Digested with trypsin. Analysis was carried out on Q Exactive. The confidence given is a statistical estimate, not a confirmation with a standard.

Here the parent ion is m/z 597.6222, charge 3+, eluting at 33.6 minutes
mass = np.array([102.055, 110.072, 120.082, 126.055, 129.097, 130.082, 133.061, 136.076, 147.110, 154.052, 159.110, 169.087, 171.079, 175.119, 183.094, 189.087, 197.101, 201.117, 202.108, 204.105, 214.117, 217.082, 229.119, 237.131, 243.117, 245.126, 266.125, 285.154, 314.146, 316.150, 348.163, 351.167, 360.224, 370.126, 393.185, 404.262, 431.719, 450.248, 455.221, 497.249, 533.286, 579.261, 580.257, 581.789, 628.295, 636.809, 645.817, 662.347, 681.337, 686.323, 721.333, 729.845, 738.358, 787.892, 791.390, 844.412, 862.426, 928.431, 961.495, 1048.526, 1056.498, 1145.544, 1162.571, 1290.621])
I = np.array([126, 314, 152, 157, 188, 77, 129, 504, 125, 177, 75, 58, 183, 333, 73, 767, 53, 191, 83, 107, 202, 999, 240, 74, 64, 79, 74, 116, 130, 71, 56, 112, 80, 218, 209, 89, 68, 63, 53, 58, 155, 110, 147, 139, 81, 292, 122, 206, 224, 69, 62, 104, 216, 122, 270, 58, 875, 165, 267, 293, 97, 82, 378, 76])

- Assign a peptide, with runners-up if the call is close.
  SEVNAQNSVAEEETKR
How sure: 0.99

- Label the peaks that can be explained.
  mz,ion
175.119,y1
404.262,y3
662.347,y5
791.390,y6
862.426,y7
431.719,y7^2
961.495,y8
1048.526,y9
1162.571,y10
581.789,y10^2
1290.621,y11
645.817,y11^2
681.337,y12^2
738.358,y13^2
787.892,y14^2
217.082,b2
316.150,b3
844.412,y7-H2O
1145.544,y10-NH3
636.809,y11-H2O^2
729.845,y13-NH3^2
189.087,a2
214.117,int VN
229.119,int EV
285.154,int VNA
314.146,int NAQ
102.055,immonium E

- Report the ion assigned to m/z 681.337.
  The identity of the m/z 681.337 peak is y12^2: the last 12 residues (AQNSVAEEETKR), charge 2+.